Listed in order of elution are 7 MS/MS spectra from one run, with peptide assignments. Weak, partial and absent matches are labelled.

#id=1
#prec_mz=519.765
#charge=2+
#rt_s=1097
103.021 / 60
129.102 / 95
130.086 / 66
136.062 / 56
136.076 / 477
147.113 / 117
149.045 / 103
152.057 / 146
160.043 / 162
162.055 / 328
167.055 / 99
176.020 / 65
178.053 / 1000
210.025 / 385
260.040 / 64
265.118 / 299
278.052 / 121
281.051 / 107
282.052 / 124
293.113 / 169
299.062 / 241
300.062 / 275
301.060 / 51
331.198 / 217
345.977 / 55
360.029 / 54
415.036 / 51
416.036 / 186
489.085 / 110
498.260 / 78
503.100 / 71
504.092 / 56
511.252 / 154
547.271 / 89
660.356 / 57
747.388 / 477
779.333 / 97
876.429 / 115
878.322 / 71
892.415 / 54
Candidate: none found

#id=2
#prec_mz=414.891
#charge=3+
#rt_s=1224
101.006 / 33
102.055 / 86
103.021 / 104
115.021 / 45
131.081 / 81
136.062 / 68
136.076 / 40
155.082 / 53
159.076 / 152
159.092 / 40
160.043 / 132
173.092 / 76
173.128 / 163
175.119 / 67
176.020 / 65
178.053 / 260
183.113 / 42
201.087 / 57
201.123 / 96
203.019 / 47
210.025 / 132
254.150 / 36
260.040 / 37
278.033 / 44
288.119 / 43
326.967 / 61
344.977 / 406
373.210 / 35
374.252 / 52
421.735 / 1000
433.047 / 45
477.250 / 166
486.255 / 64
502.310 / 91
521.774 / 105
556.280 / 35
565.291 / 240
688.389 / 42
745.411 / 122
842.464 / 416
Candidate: LSAEPGWQAKR (99%)
Modifications: none; Molecular formula: C55H87N17O16; Share of listed intensity explained: 68%; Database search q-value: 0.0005
Peak identities: {"175.119": "y1+", "374.252": "y3+", "502.310": "y4+", "688.389": "y5+", "745.411": "y6+", "373.210": "y6++", "842.464": "y7+", "421.735": "y7++", "486.255": "y8++", "521.774": "y9++", "565.291": "y10++", "201.123": "b2+", "477.250": "y8-H2O++", "183.113": "b2-H2O+", "254.150": "b3-H2O+", "173.128": "a2+", "131.081": "int(SA-CO)", "155.082": "int(PG)", "159.076": "int(SA)", "173.092": "int(AE-CO)", "201.087": "int(AE)", "288.119": "int(SAE)", "102.055": "Imm-E", "159.092": "Imm-W"}

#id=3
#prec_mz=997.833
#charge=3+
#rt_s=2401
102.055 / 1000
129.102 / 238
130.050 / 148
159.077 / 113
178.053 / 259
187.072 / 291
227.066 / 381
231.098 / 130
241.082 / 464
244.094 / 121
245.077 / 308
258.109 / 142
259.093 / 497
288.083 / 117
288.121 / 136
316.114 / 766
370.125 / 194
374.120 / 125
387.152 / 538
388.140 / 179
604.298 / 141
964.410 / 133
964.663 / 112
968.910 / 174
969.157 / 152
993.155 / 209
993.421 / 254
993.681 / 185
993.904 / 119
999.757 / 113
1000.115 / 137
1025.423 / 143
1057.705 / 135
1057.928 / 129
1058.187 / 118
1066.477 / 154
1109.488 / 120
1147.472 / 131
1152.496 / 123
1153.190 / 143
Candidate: no reliable match

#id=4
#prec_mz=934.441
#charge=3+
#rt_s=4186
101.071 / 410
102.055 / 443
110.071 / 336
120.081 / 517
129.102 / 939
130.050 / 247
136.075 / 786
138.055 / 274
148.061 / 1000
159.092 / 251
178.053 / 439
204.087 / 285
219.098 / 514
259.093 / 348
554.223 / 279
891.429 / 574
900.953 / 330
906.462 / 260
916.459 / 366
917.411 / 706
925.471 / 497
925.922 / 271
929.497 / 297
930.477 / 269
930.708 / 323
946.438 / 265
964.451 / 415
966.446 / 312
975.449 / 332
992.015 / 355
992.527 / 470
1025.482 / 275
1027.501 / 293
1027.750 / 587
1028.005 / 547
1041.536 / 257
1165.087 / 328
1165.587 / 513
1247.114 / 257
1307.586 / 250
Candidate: EELDKYWSQQIEESTTVVTTQSAE (60%)
Peak identities: {"148.061": "y1+", "219.098": "y2+", "891.429": "y23+++", "259.093": "b2+", "1307.586": "b10+", "130.050": "y1-H2O+", "946.438": "b7-H2O+", "975.449": "b16-H2O++", "102.055": "a1+", "101.071": "Imm-Q", "136.075": "Imm-Y", "159.092": "Imm-W"}

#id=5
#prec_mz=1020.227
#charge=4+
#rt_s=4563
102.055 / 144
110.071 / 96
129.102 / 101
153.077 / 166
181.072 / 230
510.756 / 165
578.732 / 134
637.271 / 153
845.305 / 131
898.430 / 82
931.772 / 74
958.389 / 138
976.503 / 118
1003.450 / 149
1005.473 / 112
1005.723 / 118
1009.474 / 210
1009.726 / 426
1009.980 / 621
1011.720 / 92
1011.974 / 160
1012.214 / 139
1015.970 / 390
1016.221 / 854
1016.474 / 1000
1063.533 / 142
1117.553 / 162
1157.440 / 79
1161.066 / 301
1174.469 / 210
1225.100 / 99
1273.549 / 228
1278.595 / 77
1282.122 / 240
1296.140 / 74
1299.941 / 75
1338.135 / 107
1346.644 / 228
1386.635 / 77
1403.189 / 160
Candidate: no peptide assigned

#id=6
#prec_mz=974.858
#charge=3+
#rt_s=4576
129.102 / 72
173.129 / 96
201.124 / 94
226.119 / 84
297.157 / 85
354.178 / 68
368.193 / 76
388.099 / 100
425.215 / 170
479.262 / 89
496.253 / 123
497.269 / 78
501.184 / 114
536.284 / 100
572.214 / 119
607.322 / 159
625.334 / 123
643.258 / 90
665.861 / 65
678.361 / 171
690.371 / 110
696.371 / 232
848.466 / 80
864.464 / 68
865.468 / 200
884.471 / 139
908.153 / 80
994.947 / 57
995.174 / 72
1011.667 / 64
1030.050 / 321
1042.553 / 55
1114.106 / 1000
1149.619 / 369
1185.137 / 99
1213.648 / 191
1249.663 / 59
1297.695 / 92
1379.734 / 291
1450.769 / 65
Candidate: SLAGPAGAAPAPGLGAAAAAPGALVRDVHSLSE (90%)
Modifications: none; Molecular formula: C127H208N38O41; Share of listed intensity explained: 77%; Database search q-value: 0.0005
Peak identities: {"1379.734": "y13+", "690.371": "y13++", "1450.769": "y14+", "1030.050": "y22++", "1114.106": "y24++", "1149.619": "y25++", "1185.137": "y26++", "1213.648": "y27++", "1297.695": "y29++", "884.471": "y30+++", "908.153": "y31+++", "201.124": "b2+", "497.269": "b6+", "625.334": "b8+", "696.371": "b9+", "864.464": "b11+", "479.262": "b6-H2O+", "536.284": "b7-H2O+", "607.322": "b8-H2O+", "678.361": "b9-H2O+", "173.129": "a2+", "226.119": "int(AGP)", "297.157": "int(AGPA)", "368.193": "int(PAGAA)", "425.215": "int(HSLS)"}

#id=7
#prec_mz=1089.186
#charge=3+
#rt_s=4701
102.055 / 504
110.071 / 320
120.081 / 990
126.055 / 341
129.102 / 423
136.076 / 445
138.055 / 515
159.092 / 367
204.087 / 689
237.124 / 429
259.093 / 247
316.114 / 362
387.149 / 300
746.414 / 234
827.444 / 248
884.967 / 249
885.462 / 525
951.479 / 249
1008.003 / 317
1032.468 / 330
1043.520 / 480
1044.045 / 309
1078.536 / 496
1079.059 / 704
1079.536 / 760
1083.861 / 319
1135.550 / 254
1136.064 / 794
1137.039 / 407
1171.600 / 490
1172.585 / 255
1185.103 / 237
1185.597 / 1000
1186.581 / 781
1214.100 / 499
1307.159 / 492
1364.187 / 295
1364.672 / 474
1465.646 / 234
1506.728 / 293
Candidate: LRISPDRVYIN[+0.9840]YYDMNAANVGWNNSTFA (60%); alternatively LRISPDRVYINYYDMN[+0.9840]AANVGWNNSTFA (15%)
The site of the modification is ambiguous.
Peak identities, assuming the first: {"237.124": "y2+", "746.414": "b12++", "885.462": "b14++", "1008.003": "b16++", "1043.520": "b17++", "1136.064": "b19++", "1185.597": "b20++", "1214.100": "b21++", "1307.159": "b22++", "1364.187": "b23++", "1506.728": "b26-NH3++", "120.081": "Imm-F", "136.076": "Imm-Y", "159.092": "Imm-W"}

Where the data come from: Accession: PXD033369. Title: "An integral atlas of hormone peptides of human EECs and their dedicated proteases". Organism of origin: Homo sapiens. Recorded for this sample: genotype: CPE knockout. The proteins were cleaved with trypsin. Instrument used: Orbitrap Exploris 480.